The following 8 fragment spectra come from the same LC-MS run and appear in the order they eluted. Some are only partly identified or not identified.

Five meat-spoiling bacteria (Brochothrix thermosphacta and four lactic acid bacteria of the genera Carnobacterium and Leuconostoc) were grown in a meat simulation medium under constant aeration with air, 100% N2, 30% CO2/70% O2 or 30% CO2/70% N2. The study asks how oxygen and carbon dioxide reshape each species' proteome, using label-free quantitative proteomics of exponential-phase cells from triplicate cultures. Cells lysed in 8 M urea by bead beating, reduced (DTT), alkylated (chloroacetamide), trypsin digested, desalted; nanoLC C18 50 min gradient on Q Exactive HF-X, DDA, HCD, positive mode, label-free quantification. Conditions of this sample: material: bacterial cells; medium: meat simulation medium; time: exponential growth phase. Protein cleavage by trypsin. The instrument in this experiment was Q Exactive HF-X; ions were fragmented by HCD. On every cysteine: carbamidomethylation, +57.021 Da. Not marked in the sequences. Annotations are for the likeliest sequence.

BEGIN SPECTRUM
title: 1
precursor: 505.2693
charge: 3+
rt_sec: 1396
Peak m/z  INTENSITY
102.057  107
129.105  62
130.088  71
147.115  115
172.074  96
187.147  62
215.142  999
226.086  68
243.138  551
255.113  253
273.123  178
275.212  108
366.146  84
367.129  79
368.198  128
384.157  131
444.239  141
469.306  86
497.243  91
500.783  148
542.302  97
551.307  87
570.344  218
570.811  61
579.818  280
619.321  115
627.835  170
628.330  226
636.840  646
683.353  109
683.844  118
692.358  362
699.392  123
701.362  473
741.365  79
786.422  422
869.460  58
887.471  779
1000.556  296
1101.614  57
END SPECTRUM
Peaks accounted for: 869.46 is y9 | 542.30 is y11^2 +TI | 570.81 is y12^2 +G | 683.35 is y14-NH3^2
Ranked matches:
  MLEGTIASVPPQ[Deamidated]GGR	30%

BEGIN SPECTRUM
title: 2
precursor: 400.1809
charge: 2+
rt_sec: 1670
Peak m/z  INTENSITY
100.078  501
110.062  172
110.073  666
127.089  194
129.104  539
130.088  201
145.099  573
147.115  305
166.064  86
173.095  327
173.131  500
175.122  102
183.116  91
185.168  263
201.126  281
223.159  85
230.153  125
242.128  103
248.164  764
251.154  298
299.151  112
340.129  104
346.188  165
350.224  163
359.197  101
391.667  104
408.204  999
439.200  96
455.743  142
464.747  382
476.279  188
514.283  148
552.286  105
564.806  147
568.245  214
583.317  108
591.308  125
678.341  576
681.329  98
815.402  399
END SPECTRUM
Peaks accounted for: 175.12 is y1 +R | 346.19 is y3 +GN | 242.13 is y4^2 +H | 299.15 is y5^2 +N | 391.67 is prec-NH3^2 | 110.07 is imm. H
Ranked matches:
  SDNHGNR	65%

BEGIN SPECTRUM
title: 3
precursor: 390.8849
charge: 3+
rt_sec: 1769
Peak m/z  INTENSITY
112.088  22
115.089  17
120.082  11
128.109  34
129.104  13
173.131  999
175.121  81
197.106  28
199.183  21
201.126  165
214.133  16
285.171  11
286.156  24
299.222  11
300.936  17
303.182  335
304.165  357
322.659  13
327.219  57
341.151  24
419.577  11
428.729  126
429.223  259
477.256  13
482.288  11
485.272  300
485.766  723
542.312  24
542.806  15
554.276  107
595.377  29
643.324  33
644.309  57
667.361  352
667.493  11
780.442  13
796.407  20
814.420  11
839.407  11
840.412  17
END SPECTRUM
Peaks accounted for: 175.12 is y1 +R | 303.18 is y2 +Q | 644.31 is y5 +PQ[Deamidated]D | 322.66 is y5^2 | 429.22 is y7^2 +GR | 485.77 is y8^2 +I | 542.31 is y9^2 +L | 201.13 is b2 +SL | 285.17 is y2-H2O | 286.16 is y2-NH3 | 840.41 is y7-NH3 | 173.13 is a2 | 214.13 is internal GR | 327.22 is internal IGR | 112.09 is imm. R-NH3
Ranked matches:
  SLIGRPQ[Deamidated]DQR	85%
  SLIGRPQDQ[Deamidated]R	10%

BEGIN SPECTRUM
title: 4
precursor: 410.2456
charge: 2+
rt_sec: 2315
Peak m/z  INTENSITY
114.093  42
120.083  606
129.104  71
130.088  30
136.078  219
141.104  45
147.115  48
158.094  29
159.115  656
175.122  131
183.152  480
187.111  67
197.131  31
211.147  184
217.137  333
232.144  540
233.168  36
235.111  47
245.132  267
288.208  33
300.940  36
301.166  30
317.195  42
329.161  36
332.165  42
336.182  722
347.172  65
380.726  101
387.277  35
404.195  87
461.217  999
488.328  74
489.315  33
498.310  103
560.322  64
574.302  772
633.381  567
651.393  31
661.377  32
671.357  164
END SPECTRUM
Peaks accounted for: -
Ranked matches: no peptide assigned

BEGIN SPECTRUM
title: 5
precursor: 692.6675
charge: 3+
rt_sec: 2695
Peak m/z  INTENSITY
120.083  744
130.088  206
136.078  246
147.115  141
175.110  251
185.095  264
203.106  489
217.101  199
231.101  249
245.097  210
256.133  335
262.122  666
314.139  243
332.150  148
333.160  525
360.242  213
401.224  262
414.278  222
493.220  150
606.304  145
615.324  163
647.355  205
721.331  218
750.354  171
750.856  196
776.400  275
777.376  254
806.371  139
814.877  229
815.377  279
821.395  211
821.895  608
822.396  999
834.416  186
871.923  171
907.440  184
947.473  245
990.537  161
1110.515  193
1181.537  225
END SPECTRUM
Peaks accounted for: 147.12 is y1 +K | 360.24 is y3 +GR | 647.36 is y6 +TAD | 776.40 is y7 +E | 990.54 is y9 +TI | 750.35 is y13^2 | 814.88 is y14^2 +E | 262.12 is b2 +FN | 333.16 is b3 +A | 130.09 is y1-NH3 | 245.10 is b2-NH3 | 120.08 is imm. F | 136.08 is imm. Y | 750.86 is y13^2 isotope | 815.38 is y14^2 isotope
Ranked matches:
  FNAIEGEYCTIETADGRK at M+2	99%

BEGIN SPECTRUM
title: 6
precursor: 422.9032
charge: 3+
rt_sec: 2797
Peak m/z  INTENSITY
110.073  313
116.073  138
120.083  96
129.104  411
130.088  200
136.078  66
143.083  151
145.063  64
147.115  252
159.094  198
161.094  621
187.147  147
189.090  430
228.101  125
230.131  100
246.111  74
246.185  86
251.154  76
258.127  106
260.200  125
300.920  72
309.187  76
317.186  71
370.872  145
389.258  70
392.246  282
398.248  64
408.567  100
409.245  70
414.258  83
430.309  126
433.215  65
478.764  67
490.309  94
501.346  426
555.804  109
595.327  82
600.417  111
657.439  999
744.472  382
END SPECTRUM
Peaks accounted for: 147.12 is y1 +K | 246.19 is y2 +V | 595.33 is y4 +WY | 555.80 is y8^2 | 370.87 is y8^3 | 130.09 is y1-NH3 | 478.76 is y7-NH3^2 | 129.10 is a1 | 110.07 is imm. H | 136.08 is imm. Y | 159.09 is imm. W
Ranked matches:
  [Carbamyl]-LHQLHWYVK	60%

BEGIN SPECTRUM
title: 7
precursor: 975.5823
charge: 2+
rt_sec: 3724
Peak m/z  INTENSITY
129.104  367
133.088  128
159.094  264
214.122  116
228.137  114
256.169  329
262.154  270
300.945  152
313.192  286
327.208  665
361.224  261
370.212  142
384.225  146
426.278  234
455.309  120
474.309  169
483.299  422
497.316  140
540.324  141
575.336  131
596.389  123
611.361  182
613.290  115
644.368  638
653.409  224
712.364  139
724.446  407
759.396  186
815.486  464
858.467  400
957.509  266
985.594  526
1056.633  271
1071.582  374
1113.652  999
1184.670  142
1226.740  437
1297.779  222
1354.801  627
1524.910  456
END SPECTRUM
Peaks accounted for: 1184.67 is y10 | 228.14 is b3 +GLG
Ranked matches:
  GLGLIPGRVERLPESNLK at M+2	60%

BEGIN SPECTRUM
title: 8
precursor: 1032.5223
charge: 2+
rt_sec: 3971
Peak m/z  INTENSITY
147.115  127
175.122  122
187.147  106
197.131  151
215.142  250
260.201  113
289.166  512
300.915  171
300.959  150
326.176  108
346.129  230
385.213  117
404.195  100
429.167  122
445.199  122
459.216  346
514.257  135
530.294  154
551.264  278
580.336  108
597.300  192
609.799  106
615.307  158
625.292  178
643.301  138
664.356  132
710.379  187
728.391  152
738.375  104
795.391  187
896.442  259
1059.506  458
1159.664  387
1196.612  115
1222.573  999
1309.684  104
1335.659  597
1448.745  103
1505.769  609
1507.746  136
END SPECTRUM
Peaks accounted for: 175.12 is y1 +R | 289.17 is y2 +N | 404.20 is y3 +D | 551.26 is y4 +F | 664.36 is y5 +I | 795.39 is y6 +M | 896.44 is y7 +T | 1059.51 is y8 +Y | 1222.57 is y9 +Y | 1335.66 is y10 +I | 1448.75 is y11 +L | 1505.77 is y12 +G | 215.14 is b2 +LT | 459.22 is b4 +ED | 615.31 is b6 +VG | 728.39 is b7 +L | 197.13 is b2-H2O | 326.18 is b3-H2O | 597.30 is b6-H2O | 710.38 is b7-H2O | 187.15 is a2 | 346.13 is internal TED | 385.21 is internal DVGL | 445.20 is internal TEDV
Ranked matches:
  LTEDVGLIYYTMIFDNR at M+1	99%